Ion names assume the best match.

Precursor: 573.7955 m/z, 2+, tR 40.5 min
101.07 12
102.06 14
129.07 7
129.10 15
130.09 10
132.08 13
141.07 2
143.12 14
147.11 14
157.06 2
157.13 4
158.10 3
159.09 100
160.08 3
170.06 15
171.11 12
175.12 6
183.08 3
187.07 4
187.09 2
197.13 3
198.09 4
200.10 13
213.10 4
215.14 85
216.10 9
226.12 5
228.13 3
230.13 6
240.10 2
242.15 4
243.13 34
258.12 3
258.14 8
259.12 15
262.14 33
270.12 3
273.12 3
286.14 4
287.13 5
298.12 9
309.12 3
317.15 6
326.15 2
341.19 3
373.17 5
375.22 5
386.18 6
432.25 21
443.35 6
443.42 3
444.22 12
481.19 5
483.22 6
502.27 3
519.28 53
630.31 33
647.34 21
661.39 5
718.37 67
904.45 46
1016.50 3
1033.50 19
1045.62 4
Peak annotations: 147.11 y1 +K, 262.14 y2 +D, 375.22 y3 +I, 432.25 y4 +G, 519.28 y5 +S, 647.34 y6 +Q, 718.37 y7 +A, 904.45 y8 +W, 1033.50 y9 +E, 243.13 b2 +IE, 129.10 y1-H2O, 130.09 y1-NH3, 630.31 y6-NH3, 444.22 y8-NH3 2+, 215.14 a2, 143.12 internal GI-CO, 171.11 internal GI, 198.09 internal QS-H2O, 200.10 internal AQ, 216.10 internal QS, 230.13 internal WA-CO, 258.12 internal WA, 258.14 internal SGI, 273.12 internal QSG, 286.14 internal GID, 287.13 internal AQS, 373.17 internal SGID, 386.18 internal WAQ, 101.07 imm. Q, 102.06 imm. E, 159.09 imm. W
Best candidate: IEWAQSGIDK
ID confidence: 0.99
Modifications: none
Mass error: +4.1 ppm
Intensity explained: 81%
Source protein: 3-hydroxybutyryl-CoA dehydrogenase (HMPREF9195_00258, A0AA87TFI9)
Position in protein: 34-43

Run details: The sample: material: cell pellet. The proteins had been digested by trypsin. Measurements were performed with Q Exactive as the instrument.